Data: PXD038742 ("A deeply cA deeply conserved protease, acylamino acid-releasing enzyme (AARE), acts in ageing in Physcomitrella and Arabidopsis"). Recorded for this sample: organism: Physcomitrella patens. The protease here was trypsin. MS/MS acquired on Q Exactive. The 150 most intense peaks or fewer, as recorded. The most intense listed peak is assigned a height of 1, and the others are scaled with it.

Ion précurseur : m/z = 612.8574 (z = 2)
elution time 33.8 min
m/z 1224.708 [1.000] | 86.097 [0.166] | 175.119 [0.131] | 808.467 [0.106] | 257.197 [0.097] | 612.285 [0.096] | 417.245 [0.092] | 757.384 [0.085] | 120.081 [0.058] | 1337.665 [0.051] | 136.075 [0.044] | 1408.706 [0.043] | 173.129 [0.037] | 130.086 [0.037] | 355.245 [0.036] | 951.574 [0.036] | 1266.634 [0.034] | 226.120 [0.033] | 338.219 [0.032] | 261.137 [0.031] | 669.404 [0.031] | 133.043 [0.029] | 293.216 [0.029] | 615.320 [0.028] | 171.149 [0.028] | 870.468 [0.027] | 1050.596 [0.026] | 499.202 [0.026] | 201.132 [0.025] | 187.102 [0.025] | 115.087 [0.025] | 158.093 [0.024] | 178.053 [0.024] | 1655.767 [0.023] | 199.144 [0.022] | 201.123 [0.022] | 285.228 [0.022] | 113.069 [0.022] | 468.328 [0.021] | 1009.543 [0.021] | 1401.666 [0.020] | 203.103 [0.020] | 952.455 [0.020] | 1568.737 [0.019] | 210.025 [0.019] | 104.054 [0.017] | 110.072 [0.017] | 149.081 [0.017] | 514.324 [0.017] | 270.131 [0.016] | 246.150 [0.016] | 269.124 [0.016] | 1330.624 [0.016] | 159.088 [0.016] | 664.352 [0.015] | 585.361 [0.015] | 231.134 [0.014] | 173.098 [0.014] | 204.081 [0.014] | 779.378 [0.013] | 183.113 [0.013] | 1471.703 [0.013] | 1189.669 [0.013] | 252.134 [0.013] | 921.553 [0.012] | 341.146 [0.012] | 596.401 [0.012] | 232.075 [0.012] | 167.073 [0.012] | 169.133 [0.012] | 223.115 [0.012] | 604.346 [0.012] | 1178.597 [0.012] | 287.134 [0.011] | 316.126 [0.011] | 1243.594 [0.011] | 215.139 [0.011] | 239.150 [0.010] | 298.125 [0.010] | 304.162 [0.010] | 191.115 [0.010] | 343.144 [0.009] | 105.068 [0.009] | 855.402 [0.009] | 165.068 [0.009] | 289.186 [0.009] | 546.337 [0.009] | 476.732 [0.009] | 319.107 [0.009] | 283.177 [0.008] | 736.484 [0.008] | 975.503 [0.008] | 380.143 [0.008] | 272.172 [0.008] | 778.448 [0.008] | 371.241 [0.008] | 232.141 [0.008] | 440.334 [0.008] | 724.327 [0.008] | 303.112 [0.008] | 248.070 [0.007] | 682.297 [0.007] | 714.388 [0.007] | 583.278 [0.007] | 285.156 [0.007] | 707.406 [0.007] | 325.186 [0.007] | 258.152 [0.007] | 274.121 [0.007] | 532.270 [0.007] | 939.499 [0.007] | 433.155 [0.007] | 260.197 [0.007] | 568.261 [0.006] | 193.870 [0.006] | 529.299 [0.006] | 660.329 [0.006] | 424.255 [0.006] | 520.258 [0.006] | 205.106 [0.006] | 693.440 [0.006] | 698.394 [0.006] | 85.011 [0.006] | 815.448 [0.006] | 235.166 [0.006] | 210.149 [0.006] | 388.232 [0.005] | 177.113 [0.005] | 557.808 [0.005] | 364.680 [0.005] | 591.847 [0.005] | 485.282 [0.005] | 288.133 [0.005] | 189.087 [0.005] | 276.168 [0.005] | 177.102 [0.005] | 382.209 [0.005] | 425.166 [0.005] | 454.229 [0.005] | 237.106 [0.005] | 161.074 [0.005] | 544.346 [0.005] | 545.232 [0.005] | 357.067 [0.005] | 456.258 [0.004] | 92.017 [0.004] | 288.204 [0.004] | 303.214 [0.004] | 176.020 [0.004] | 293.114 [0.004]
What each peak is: y1 = 175.119; y2 = 304.162; y3 = 417.245; y4 = 532.270; y5 = 660.329; y6 = 757.384; y7 = 870.468; b2 = 199.144; b3 = 355.245; b4 = 468.328; b6 = 693.440; b7 = 808.467; b8 = 921.553; b9 = 1050.596; y1-NH3 = 158.093; y2-NH3 = 287.134; y8-NH3 = 1009.543; b3-NH3 = 338.219; a2 = 171.149; a4 = 440.334; p-NH3++ = 604.346; p = 1224.708; int(PQD) = 341.146; int(IPQD) = 454.229; imm(L/I) = 86.097
Candidates, best first:
1. VVRIPQDLER - almost certain
Modified residues: none
Theoretical neutral mass: 1223.6986 Da
Matched intensity: 51%
Protein: Uncharacterized protein (LOC112292617, A0A2K1JD40)
Location: 422-431
Order not shown by the fragments: none